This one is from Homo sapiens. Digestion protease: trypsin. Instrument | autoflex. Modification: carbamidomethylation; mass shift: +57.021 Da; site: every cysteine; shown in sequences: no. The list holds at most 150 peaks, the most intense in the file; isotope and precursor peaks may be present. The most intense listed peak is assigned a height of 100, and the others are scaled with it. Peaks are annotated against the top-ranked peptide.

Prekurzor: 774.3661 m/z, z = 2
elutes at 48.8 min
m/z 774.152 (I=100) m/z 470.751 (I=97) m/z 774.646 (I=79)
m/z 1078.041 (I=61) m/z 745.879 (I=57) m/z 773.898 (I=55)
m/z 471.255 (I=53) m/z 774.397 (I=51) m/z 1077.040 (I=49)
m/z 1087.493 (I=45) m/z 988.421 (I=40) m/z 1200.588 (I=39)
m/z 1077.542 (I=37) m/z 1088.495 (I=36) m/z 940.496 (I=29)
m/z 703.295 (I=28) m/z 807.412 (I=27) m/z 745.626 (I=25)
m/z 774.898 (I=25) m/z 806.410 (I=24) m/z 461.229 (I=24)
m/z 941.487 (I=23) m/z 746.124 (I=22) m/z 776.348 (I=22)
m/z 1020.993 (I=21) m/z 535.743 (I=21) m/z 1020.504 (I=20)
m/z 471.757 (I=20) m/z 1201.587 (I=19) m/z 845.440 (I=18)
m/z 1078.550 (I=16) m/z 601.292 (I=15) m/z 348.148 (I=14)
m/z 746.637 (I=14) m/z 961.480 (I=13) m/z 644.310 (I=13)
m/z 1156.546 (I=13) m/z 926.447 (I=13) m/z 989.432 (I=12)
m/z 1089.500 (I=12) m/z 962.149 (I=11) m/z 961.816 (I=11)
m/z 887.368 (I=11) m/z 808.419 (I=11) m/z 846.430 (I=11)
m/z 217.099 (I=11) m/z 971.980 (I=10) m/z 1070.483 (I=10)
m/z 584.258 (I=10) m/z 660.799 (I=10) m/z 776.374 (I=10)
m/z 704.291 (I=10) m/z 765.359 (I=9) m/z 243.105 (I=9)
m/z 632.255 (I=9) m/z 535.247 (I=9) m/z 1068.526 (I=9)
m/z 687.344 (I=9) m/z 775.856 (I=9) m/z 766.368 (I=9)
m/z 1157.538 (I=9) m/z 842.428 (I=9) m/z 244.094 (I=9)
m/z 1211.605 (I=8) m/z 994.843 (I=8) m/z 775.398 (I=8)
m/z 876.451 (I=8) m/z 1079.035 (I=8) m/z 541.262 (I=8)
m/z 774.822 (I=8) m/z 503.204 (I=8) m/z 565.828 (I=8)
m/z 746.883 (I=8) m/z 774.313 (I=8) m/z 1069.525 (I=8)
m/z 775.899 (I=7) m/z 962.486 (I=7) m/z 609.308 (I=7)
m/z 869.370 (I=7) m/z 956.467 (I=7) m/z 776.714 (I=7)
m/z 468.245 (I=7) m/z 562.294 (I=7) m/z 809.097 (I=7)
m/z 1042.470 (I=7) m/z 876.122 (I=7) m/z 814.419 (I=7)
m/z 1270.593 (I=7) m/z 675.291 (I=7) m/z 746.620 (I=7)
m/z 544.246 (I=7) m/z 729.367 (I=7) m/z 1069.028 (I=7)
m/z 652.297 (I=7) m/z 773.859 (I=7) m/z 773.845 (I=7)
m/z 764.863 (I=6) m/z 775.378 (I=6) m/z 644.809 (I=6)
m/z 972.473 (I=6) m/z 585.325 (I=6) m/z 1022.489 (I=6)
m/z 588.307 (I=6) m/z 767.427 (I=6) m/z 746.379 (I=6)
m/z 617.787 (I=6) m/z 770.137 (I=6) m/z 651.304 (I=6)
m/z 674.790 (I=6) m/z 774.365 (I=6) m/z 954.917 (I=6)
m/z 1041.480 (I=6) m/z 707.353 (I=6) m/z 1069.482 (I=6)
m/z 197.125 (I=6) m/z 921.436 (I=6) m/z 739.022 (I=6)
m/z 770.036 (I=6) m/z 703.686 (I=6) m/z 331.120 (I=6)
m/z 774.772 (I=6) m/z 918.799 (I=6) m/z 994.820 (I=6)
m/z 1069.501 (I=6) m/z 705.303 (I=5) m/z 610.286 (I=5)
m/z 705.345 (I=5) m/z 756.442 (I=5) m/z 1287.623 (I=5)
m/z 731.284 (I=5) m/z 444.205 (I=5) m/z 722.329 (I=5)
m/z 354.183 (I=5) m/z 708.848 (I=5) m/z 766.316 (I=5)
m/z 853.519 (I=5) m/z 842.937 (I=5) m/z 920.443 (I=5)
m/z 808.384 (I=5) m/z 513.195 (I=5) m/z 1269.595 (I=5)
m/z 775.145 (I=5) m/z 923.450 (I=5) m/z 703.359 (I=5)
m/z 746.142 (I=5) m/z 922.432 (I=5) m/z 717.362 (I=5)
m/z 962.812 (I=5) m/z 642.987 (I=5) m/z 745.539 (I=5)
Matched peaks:
* 348.148 = y3
* 461.229 = y4
* 845.440 = y8
* 503.204 = b4
* 632.255 = b5
* 703.295 = b6
* 887.368 = b8
* 988.421 = b9
* 1087.493 = b10
* 1200.588 = b11
* 1287.623 = b12
* 244.094 = y2-17
* 331.120 = y3-17
* 444.205 = y4-17
* 1156.546 = y11-18
* 869.370 = b8-18
* 1069.482 = b10-18
* 1269.595 = b12-18
* 765.359 = parent-18(2+)
* 774.365 = parent(2+)
* 585.325 = int. PSTVLS
* 989.432 = b9+i
* 1088.495 = b10+i
* 1089.500 = b10+2i
* 1201.587 = b11+i
* 1270.593 = b12-18+i
Candidate sequences: {"FPEEEAPSTVLSQN": "secure, 99%"}
Calculated monoisotopic mass: 1546.7151 Da; Error: +1.6 ppm; Share of listed intensity explained: 19%; Bond coverage: 8 of 13; Protein match: Dolichyl-diphosphooligosaccharide--protein glycosyltransferase subunit 2 (RPN2, P04844); Location: 505-518; Organism: Homo sapiens; Precursor neutral mass: 1546.718 Da; Specificity: one end was not made by the enzyme; Order not fixed by the main ion series: F1-E4, P7-S8, Q13-N14